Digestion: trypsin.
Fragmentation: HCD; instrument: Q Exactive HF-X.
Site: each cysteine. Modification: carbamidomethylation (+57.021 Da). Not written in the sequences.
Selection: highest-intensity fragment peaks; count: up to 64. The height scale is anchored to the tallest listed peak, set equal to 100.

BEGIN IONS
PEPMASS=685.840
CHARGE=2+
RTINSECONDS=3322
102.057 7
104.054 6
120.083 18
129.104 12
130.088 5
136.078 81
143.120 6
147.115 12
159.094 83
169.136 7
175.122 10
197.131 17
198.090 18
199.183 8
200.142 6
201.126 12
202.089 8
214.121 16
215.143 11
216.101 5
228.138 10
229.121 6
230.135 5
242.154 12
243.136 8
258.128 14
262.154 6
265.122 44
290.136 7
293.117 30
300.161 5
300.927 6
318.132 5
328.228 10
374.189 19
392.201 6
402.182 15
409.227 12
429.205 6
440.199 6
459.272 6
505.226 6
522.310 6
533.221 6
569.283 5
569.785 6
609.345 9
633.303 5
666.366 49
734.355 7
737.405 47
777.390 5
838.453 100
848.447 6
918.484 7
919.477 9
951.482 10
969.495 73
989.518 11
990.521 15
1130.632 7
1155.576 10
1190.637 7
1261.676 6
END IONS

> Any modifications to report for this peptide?
No reportable modification.

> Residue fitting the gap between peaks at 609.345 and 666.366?
Subtraction gives 57.021, which matches the residue mass of glycine (G) (57.021).

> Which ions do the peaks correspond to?
ion	m/z
y1 +R	175.122
y2 +S	262.154
y3 +F	409.227
y4 +I	522.310
y5 +S	609.345
y6 +G	666.366
y7 +A	737.405
y8 +T	838.453
y9 +M	969.495
y10 +W	1155.576
b3 +GSA	216.101
b4 +W	402.182
b5 +M	533.221
y3-NH3	392.201
y9-H2O	951.482
y10-H2O++	569.283
y10-NH3++	569.785
b3-H2O	198.090
a4	374.189
a5	505.226
internal SI	201.126
internal AW	258.128
internal WM-CO	290.136
internal WM	318.132
immonium M	104.054
immonium F	120.083
immonium W	159.094

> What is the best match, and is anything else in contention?
GSAWMTAGSIFSR
Confidence: 99%
Probable second peptide in the scan: YEADIEAASIAALTHDYAK [z=3] - y1 147.115, b2 293.117, y5 633.303, y6 734.355, y8 918.484, y9 989.518